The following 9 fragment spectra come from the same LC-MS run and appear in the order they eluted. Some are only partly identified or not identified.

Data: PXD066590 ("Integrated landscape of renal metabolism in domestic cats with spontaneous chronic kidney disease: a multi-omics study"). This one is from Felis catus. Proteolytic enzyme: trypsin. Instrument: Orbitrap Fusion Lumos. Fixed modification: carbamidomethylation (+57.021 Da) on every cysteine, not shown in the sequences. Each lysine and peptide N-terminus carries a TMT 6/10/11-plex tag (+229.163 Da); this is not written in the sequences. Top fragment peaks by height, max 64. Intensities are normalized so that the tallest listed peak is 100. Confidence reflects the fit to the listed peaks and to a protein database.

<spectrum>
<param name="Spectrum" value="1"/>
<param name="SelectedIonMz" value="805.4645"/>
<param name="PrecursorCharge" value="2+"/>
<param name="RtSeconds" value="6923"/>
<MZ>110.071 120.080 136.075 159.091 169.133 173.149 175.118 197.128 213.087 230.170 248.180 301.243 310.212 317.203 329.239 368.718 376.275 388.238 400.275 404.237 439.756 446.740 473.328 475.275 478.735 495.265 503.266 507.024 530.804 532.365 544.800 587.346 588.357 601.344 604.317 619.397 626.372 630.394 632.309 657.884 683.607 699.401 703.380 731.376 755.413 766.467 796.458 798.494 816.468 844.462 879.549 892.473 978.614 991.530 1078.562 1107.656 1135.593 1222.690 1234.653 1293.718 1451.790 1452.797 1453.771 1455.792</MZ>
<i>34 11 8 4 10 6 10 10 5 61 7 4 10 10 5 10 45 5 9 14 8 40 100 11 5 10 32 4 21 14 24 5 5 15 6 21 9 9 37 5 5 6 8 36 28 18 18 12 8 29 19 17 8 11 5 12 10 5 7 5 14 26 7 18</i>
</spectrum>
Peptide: SADEVLFSGVK (high)
Peak annotations: y1 at 376.275 | y3 at 532.365 | y4 at 619.397 | y5 at 766.467 | y6 at 879.549 | y7 at 978.614 | y8 at 1107.656 | y9 at 1222.690 | y10 at 1293.718 | b1 at 317.203 | b2 at 388.238 | b3 at 503.266 | b4 at 632.309 | b5 at 731.376 | b6 at 844.462 | b7 at 991.530 | b8 at 1078.562 | b9 at 1135.593 | b10 at 1234.653 | a3 at 475.275 | a4 at 604.317 | a5 at 703.380 | a6 at 816.468 | prec-H2O^2+ at 796.458 | immonium F at 120.080 | intact tag at 230.170

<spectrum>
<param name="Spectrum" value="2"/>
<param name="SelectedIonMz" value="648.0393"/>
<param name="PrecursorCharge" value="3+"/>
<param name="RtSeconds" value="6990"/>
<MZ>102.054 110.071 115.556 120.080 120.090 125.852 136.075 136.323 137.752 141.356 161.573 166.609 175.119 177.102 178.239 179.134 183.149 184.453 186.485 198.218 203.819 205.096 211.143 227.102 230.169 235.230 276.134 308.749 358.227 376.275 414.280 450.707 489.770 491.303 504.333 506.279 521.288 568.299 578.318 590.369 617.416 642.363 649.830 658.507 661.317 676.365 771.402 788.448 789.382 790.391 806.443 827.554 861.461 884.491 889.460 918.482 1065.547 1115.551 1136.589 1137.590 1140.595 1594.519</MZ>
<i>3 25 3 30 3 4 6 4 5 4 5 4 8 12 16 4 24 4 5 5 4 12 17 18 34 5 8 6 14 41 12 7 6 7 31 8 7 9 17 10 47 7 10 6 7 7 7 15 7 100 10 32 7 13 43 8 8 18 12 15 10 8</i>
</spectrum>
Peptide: QYGPDVPEPILQK (high)
Peak annotations: y1 at 376.275 | y2 at 504.333 | y3 at 617.416 | y5 at 827.554 | y5^2+ at 414.280 | b1 at 358.227 | b2 at 521.288 | b5 at 790.391 | b6 at 889.460 | b8 at 1115.551 | a6 at 861.461 | prec-NH3^3+ at 642.363 | internal PI-CO at 183.149 | internal PI at 211.143 | internal PE at 227.102 | immonium E at 102.054 | immonium Y at 136.075 | intact tag at 230.169

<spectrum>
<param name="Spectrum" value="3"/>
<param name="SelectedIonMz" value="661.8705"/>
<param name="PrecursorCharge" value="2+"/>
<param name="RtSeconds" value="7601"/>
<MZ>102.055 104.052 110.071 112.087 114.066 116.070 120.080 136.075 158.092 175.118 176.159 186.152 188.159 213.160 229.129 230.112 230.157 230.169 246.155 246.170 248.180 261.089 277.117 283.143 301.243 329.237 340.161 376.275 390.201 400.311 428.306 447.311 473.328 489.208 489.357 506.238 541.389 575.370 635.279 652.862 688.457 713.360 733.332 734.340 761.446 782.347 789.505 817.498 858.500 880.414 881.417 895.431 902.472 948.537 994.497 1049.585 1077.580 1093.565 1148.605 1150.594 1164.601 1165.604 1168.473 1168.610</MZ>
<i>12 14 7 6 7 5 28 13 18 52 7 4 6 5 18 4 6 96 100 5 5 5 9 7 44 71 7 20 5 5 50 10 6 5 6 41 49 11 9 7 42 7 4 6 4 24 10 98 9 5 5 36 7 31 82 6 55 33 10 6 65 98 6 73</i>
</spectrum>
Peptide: VVLFEMEAR (high)
Peak annotations: y1 at 175.118 | y2 at 246.155 | y4 at 506.238 | y5 at 635.279 | y6 at 782.347 | y7 at 895.431 | y8 at 994.497 | b1 at 329.237 | b2 at 428.306 | b3 at 541.389 | b4 at 688.457 | b5 at 817.498 | b6 at 948.537 | b7 at 1077.580 | y1-NH3 at 158.092 | y2-NH3 at 229.129 | y4-NH3 at 489.208 | a1 at 301.243 | a2 at 400.311 | a5 at 789.505 | a7 at 1049.585 | prec-H2O^2+ at 652.862 | internal VL at 213.160 | internal EM at 261.089 | internal FE at 277.117 | internal LFE at 390.201 | immonium E at 102.055 | immonium M at 104.052 | immonium R-NH3 at 112.087 | immonium F at 120.080 | intact tag at 230.169

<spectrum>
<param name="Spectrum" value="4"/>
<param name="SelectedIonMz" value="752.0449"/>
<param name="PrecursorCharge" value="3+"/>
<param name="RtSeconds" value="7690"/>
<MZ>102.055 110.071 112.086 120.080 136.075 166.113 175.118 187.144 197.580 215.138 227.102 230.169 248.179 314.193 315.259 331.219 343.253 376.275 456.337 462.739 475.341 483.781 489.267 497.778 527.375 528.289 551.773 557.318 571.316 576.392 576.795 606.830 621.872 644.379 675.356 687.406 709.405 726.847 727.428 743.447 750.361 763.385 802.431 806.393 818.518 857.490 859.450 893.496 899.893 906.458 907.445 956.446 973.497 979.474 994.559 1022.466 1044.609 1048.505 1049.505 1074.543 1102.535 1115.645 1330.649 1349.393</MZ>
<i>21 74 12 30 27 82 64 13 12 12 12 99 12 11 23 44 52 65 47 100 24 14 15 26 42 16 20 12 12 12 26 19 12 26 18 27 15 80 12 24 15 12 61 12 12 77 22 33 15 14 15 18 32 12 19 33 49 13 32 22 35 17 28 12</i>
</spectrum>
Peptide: LLACDGNEIDTMFVDRR (high)
Peak annotations: y1 at 175.118 | y2 at 331.219 | y2^2+ at 166.113 | y7^2+ at 462.739 | y9^2+ at 576.795 | y12^2+ at 726.847 | y15^2+ at 899.893 | b1 at 343.253 | b2 at 456.337 | b3 at 527.375 | b4 at 687.406 | b5 at 802.431 | b6 at 859.450 | b7 at 973.497 | b8 at 1102.535 | b10 at 1330.649 | y2-NH3 at 314.193 | y4-NH3 at 528.289 | y5-NH3 at 675.356 | y6-NH3 at 806.393 | y7-H2O at 906.458 | y7-NH3 at 907.445 | y8-NH3 at 1022.466 | a1 at 315.259 | a8 at 1074.543 | immonium E at 102.055 | immonium R-NH3 at 112.086 | immonium F at 120.080 | intact tag at 230.169
Likely co-fragmented peptide: VSLDVNHFAPEELTVK, 3+, precursor 752.76. Ions: y1 at 376.275 | y2 at 475.341 | y3 at 576.392 | b4 at 644.379 | b5 at 743.447 | y5 at 818.518 | b6 at 857.490 | y7 at 1044.609 | y8 at 1115.645

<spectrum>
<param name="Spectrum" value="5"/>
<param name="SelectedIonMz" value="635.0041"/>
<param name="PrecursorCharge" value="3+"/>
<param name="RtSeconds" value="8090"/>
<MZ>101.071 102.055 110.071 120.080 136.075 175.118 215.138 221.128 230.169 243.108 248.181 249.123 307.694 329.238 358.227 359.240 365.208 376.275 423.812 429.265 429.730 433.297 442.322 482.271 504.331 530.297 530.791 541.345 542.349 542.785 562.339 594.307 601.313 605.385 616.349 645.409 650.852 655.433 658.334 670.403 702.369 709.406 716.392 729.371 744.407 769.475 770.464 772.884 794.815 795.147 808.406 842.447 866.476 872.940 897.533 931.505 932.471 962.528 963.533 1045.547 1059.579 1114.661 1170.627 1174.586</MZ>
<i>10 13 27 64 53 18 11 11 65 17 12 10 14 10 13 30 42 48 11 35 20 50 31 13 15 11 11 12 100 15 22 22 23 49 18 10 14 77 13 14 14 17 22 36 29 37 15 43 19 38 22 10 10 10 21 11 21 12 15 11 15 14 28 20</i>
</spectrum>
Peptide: LRDDELSELEDALR (high)
Peak annotations: y1 at 175.118 | y3 at 359.240 | y6 at 716.392 | y8 at 932.471 | y9 at 1045.547 | y10 at 1174.586 | b3^2+ at 307.694 | b4^2+ at 365.208 | b5^2+ at 429.730 | b8^2+ at 594.307 | b9^2+ at 650.852 | b11^2+ at 772.884 | b12^2+ at 808.406 | immonium E at 102.055 | intact tag at 230.169

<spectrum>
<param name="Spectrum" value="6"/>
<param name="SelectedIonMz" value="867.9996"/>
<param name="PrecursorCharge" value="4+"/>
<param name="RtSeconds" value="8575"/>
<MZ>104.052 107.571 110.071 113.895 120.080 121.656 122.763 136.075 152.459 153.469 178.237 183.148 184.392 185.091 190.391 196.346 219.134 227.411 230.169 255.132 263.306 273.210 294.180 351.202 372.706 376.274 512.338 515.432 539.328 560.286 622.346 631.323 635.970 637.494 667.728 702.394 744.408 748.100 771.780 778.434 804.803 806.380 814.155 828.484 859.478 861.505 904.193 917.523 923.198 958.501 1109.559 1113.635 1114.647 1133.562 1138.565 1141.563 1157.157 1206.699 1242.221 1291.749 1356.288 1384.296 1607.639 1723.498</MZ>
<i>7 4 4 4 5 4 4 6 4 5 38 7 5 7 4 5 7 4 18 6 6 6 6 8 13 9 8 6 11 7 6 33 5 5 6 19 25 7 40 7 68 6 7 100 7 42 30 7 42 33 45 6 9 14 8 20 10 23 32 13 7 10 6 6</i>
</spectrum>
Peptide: AAYQVAALPKGSRVEIEAVAVQGPLTTASL (low)
Peak annotations: y2 at 219.134 | y7 at 702.394 | b9 at 1114.647 | b17^3+ at 748.100 | b18^2+ at 1157.157 | b18^3+ at 771.780 | b19^2+ at 1206.699 | b19^3+ at 804.803 | b20^2+ at 1242.221 | b20^3+ at 828.484 | b21^2+ at 1291.749 | b21^3+ at 861.505 | b22^3+ at 904.193 | b23^2+ at 1384.296 | b23^3+ at 923.198 | a1 at 273.210 | internal PKG at 512.338 | immonium Y at 136.075 | intact tag at 230.169

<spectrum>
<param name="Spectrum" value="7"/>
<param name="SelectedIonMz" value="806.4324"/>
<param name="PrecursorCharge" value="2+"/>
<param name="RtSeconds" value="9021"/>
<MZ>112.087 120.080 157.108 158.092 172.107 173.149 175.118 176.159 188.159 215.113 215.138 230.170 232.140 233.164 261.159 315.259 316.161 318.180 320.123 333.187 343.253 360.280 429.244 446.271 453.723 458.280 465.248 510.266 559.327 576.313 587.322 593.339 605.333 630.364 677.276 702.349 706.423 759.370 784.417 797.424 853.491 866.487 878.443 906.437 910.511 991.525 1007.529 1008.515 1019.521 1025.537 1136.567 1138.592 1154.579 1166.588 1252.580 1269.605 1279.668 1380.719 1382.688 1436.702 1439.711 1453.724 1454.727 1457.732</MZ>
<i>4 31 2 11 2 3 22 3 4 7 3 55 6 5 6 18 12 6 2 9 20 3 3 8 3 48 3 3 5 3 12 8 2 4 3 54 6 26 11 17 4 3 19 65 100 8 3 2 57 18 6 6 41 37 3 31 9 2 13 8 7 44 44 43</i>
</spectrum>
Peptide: LDEDGFLFITGR (high)
Peak annotations: y1 at 175.118 | y2 at 232.140 | y3 at 333.187 | y4 at 446.271 | y5 at 593.339 | y6 at 706.423 | y7 at 853.491 | y8 at 910.511 | y9 at 1025.537 | y10 at 1154.579 | y11 at 1269.605 | b1 at 343.253 | b2 at 458.280 | b3 at 587.322 | b4 at 702.349 | b5 at 759.370 | b6 at 906.437 | b7 at 1019.521 | b8 at 1166.588 | b9 at 1279.668 | b10 at 1380.719 | y1-H2O at 157.108 | y1-NH3 at 158.092 | y2-NH3 at 215.113 | y3-NH3 at 316.161 | y4-NH3 at 429.244 | y5-NH3 at 576.313 | y9-H2O at 1007.529 | y9-NH3 at 1008.515 | y10-H2O at 1136.567 | y11-NH3 at 1252.580 | a1 at 315.259 | a3 at 559.327 | a6 at 878.443 | a7 at 991.525 | a8 at 1138.592 | prec-H2O^2+ at 797.424 | internal IT at 215.138 | internal FL-CO at 233.164 | internal FL at 261.159 | internal GFL at 318.180 | internal DGF at 320.123 | internal GFLF at 465.248 | immonium R-NH3 at 112.087 | immonium F at 120.080 | intact tag at 230.170

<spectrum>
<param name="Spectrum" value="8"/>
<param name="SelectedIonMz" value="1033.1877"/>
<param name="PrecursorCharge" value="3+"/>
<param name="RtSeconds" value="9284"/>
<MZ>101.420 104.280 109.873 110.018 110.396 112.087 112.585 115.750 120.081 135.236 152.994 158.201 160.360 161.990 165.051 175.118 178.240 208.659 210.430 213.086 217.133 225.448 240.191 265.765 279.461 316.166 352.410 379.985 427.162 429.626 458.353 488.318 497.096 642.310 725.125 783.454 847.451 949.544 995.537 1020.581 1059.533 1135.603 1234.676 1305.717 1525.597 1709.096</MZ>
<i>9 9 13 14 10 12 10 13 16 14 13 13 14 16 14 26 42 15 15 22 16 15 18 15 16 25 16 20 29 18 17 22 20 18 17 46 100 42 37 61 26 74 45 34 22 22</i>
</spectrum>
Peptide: M(+15.99)VLSGNPDMTAEGPFAVDAGSGFLLVTR (fairly high)
Peak annotations: y1 at 175.118 | y4 at 488.318 | y9 at 949.544 | y10 at 1020.581 | y11 at 1135.603 | y12 at 1234.676 | y13 at 1305.717 | b6 at 847.451 | b8 at 1059.533 | b6-CH4SO at 783.454 | b8-CH4SO at 995.537 | internal PD at 213.086 | internal PFA at 316.166 | immonium R-NH3 at 112.087 | immonium F at 120.081

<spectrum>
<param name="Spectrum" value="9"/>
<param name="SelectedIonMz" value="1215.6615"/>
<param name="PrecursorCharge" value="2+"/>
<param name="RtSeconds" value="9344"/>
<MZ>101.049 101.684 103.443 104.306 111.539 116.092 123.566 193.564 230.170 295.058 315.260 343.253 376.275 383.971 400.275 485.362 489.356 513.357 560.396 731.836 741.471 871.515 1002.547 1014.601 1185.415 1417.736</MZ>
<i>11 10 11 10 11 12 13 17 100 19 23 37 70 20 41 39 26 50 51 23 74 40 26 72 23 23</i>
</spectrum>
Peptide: LGILDEMVNSDPVEEAIK (fairly high)
Peak annotations: y1 at 376.275 | y2 at 489.356 | y3 at 560.396 | y7 at 1014.601 | b1 at 343.253 | b2 at 400.275 | b3 at 513.357 | b5 at 741.471 | a1 at 315.260 | a3 at 485.362 | intact tag at 230.170